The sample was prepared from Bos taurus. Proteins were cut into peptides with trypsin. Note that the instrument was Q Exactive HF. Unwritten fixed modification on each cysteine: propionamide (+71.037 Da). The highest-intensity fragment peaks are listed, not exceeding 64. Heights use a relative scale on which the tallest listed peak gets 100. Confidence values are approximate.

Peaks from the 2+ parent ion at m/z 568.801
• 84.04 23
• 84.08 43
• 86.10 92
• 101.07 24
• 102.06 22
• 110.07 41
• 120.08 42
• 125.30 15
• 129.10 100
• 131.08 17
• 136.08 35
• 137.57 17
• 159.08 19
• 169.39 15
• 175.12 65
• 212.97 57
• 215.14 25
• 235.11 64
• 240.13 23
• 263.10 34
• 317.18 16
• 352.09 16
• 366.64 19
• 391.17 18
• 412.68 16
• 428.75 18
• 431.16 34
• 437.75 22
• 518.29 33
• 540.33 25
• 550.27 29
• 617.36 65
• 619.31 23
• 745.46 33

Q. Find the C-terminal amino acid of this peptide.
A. Arginine (R)

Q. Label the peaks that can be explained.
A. 86.10 imm(L/I), 175.12 y1+, 617.36 y5+, 235.11 a2+, 84.08 imm(K-NH3), 120.08 imm(F), 263.10 b2+, 518.29 y4+, 745.46 y6+, 215.14 internal LT, 619.31 b5+, 84.04 imm(E-H2O), 437.75 y7++, 102.06 imm(E), 428.75 y7-H2O++

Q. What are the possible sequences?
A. DFEKVELTR
Assignment confidence: high

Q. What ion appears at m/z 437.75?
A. Assignment for m/z 437.75: y7++, i.e. the last 7 residues (EKVELTR), charge 2+.